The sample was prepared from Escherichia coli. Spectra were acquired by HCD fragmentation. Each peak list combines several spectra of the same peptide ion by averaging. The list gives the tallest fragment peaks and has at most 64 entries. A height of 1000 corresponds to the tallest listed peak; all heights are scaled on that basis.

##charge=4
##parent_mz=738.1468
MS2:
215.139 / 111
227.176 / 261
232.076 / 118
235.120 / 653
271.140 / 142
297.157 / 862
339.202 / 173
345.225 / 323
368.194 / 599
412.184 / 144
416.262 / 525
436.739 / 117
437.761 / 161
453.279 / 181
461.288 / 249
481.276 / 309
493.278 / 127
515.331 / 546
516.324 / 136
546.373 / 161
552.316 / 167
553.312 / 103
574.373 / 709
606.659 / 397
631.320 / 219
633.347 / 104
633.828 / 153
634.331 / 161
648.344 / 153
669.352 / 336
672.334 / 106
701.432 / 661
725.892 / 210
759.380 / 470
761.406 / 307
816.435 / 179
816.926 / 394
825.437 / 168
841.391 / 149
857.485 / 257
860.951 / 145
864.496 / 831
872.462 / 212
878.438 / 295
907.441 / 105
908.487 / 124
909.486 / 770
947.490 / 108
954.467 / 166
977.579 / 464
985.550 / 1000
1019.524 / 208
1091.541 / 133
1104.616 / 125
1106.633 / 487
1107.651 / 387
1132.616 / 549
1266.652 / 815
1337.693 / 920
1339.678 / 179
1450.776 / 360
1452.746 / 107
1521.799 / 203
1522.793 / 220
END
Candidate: LLPHIPADQFPAQALAC(cam)ELYK(cm)VAGIR - confident
Mods: carbamidomethylation on C17 and carboxymethylation on K21 | Molecular formula: C135H213N35O37S | Share of listed intensity explained: 81% | Bond coverage: 19 of 25 | From protein: Tryptophanase (tnaA, P0A853) | Protein positions: 367-392 | Species: Escherichia coli
Peak identities: 227.176 -> b2+ | 232.076 -> int. AC(cam) | 235.120 -> int. PH | 271.140 -> int. AQA | 297.157 -> int. PAQ | 345.225 -> y3+ | 368.194 -> int. PAQA | 412.184 -> int. PADQ | 416.262 -> y4+ | 461.288 -> b4+ | 481.276 -> int. PAQAL | 493.278 -> b9++ | 515.331 -> y5+ | 546.373 -> a5+ | 552.316 -> int. PAQALA | 553.312 -> int. PAQALA isotope | 574.373 -> b5+ | 606.659 -> y16+++ | 631.320 -> int. PHIPAD | 633.828 -> y10++ | 634.331 -> y10++ isotope | 669.352 -> y11++ | 701.432 -> y6+ | 725.892 -> y12++ | 761.406 -> y13++ | 816.435 -> y14-H2O++ | 816.926 -> y14-NH3++ | 825.437 -> y14++ | 857.485 -> b8+ | 860.951 -> y15++ | 864.496 -> y7+ | 909.486 -> y16++ | 977.579 -> y8+ | 985.550 -> b9+ | 1104.616 -> a10+ | 1106.633 -> y9+ | 1107.651 -> y9+ isotope | 1132.616 -> b10+ | 1266.652 -> y10+ | 1337.693 -> y11+ | 1450.776 -> y12+